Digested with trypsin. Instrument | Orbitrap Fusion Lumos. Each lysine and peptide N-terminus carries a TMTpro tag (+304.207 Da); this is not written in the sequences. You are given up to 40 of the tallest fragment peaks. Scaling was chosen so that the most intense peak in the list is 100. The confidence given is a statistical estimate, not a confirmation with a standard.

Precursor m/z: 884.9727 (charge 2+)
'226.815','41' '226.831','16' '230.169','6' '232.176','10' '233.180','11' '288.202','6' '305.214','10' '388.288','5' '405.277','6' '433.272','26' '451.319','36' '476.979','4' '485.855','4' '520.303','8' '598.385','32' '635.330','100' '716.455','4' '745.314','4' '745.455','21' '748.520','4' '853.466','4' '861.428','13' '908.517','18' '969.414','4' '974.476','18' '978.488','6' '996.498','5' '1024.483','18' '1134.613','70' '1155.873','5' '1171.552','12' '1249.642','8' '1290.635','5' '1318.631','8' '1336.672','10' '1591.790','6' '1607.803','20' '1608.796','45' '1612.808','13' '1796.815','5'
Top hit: QSDPEYFFK 99%
Modified residues: only the fixed ones
Formula: C71[13C]14H123N13[15N]4O23
Intensity explained: 63%
Cleavages seen: 7 of 8
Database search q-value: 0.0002
Peak identities: intact tag = 305.214; a1 = 405.277; b1 = 433.272; y1 = 451.319; b2 = 520.303; y2 = 598.385; b3 = 635.330; y3 = 745.455; b5 = 861.428; y4 = 908.517; a6 = 996.498; b6 = 1024.483; y6 = 1134.613; b7 = 1171.552; y7 = 1249.642; a8 = 1290.635; b8 = 1318.631; y8 = 1336.672